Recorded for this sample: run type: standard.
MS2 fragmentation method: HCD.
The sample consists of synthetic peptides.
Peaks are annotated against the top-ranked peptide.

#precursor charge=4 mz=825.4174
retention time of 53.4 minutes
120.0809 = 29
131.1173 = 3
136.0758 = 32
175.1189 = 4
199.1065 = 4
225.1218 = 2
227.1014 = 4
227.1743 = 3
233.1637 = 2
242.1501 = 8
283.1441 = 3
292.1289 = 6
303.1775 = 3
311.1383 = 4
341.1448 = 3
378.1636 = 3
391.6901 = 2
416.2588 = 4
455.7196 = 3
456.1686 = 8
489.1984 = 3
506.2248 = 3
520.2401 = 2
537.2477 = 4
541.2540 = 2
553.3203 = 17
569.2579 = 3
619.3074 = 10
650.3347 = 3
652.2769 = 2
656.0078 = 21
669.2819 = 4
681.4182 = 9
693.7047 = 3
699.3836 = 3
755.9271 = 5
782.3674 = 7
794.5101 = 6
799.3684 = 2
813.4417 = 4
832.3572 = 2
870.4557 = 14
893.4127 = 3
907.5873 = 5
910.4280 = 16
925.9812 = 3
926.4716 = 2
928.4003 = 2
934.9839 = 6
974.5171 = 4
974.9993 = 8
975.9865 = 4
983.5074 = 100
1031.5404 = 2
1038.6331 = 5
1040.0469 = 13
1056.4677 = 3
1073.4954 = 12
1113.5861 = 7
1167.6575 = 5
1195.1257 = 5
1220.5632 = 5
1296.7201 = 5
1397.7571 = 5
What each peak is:
- imm(F), 120.08
- imm(Y), 136.08
- y1+, 175.12
- int(PE-CO), 199.11
- b2-NH3+, 225.12
- int(PE), 227.10
- int(LL), 227.17
- b2+, 242.15
- int(YF-CO), 283.14
- int(QY), 292.13
- y2+, 303.18
- int(YF), 311.14
- int(PEN), 341.14
- int(YDV), 378.16
- y3+, 416.26
- int(QYDV), 506.22
- b4+, 520.24
- y4+, 553.32
- int(PENDL), 569.26
- b5+, 619.31
- y16+++, 656.01
- y5+, 681.42
- y17+++, 693.70
- y11++, 699.38
- y12++, 755.93
- b6+, 782.37
- y6+, 794.51
- y13++, 813.44
- y14++, 870.46
- b7-NH3+, 893.41
- y7+, 907.59
- b7+, 910.43
- y15-H2O++, 925.98
- y15-NH3++, 926.47
- y15++, 934.98
- y16-H2O++, 974.52
- y16-NH3++, 975.00
- y16++, 983.51
- y17-NH3++, 1031.54
- y8+, 1038.63
- y17++, 1040.05
- b8-NH3+, 1056.47
- b8+, 1073.50
- y18++, 1113.59
- y9+, 1167.66
- y19++, 1195.13
- b9+, 1220.56
- y10+, 1296.72
- y11+, 1397.76
Leading candidate: LQYDVYQYFLPENDLTEEMLLKHLQR
Conf.: high, 99%
Other contenders: none
Modifications: none | Molecular formula: C151H228N36O45S | Monoisotopic mass: 3297.6380 Da | Share of listed intensity explained: 90% | Backbone bonds with an ion: 23 of 25